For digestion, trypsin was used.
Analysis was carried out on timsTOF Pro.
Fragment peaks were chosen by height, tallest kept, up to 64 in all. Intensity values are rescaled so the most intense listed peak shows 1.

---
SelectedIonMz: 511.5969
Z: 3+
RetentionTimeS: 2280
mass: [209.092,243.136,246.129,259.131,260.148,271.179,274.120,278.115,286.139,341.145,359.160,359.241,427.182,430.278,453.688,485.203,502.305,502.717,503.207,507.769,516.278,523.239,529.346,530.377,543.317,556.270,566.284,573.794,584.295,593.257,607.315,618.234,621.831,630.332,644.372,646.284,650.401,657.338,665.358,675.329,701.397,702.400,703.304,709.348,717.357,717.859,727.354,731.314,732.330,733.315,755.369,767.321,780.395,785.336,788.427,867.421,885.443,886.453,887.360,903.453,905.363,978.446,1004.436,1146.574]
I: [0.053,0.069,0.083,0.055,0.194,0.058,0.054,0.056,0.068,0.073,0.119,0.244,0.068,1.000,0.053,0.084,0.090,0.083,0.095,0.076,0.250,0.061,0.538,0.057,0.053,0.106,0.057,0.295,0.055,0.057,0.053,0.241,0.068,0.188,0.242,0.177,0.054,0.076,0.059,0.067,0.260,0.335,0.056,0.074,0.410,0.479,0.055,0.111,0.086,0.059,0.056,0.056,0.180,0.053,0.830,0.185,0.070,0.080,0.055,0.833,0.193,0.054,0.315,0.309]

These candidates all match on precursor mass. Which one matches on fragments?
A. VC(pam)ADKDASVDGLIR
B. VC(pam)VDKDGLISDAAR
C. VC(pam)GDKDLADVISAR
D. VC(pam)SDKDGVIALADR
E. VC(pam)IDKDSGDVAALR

Pick E, VC(pam)IDKDSGDVAALR.

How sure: 99%
Explained peaks:
359.24 → y3
430.28 → y4
529.35 → y5
644.37 → y6
701.40 → y7
788.43 → y8
903.45 → y9
516.28 → y10^2+
1146.57 → y11
573.79 → y11^2+
717.36 → y13^2+
274.12 → b2
630.33 → b5
1004.44 → b9
502.72 → b9^2+
271.18 → y2-17
885.44 → y9-18
507.77 → y10-17^2+
727.35 → b6-18
246.13 → a2
286.14 → int(DVA)
359.16 → int(DKD)
717.86 → y13^2+ 13C